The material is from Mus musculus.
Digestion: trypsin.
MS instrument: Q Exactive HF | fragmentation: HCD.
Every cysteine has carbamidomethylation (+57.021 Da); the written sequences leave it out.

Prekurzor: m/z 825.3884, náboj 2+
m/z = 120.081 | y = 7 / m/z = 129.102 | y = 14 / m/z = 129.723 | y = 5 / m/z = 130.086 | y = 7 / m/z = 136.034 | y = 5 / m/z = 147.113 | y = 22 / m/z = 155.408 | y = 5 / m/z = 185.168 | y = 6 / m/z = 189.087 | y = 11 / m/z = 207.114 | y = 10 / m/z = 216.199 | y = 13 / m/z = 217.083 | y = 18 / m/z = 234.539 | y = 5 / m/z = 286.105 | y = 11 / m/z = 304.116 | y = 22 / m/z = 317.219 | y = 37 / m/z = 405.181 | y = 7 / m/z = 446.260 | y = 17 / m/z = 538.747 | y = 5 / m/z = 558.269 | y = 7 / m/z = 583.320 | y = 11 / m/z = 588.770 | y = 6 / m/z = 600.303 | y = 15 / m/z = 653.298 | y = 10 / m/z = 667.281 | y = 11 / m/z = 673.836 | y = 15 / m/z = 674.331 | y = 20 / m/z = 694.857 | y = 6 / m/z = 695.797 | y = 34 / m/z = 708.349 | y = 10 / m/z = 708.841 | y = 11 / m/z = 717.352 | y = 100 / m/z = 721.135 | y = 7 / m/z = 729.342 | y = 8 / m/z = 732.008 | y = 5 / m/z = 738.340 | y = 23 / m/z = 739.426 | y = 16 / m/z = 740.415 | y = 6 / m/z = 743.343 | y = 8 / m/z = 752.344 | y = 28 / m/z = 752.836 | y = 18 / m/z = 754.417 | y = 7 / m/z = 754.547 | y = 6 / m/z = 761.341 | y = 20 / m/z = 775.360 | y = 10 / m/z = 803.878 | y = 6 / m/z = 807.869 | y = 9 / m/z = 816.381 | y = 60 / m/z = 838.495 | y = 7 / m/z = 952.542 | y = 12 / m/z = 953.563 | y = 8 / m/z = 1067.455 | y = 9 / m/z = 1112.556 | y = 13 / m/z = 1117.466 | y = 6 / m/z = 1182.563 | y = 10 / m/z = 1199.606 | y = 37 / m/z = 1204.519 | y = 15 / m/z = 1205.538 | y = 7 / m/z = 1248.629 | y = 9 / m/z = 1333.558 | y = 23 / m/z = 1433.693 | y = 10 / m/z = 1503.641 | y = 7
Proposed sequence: TDSFSCNVRHEGLK 0.99
Chemical formula: C68H108N22O24S
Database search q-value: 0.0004
Observed mass: 1648.762 Da
Residues the ladder does not order: T1-D2
Matched peaks: 120.081 = immonium F | 129.102 = y1-H2O | 130.086 = y1-NH3 | 147.113 = y1 | 189.087 = a2 | 217.083 = b2 | 286.105 = b3-H2O | 304.116 = b3 | 317.219 = y3 | 446.260 = y4 | 583.320 = y5 | 600.303 = y10(2+) | 667.281 = b11(2+) | 673.836 = y11(2+) | 674.331 = y11(2+) iso1 | 695.797 = b12(2+) | 708.349 = y12-H2O(2+) | 708.841 = y12-NH3(2+) | 717.352 = y12(2+) | 739.426 = y6 | 743.343 = b13-H2O(2+) | 752.344 = b13(2+) | 816.381 = parent-H2O(2+) | 838.495 = y7 | 952.542 = y8 | 1067.455 = b9 | 1112.556 = y9 | 1182.563 = y10-NH3 | 1199.606 = y10 | 1204.519 = b10 | 1333.558 = b11 | 1433.693 = y12 | 1503.641 = b13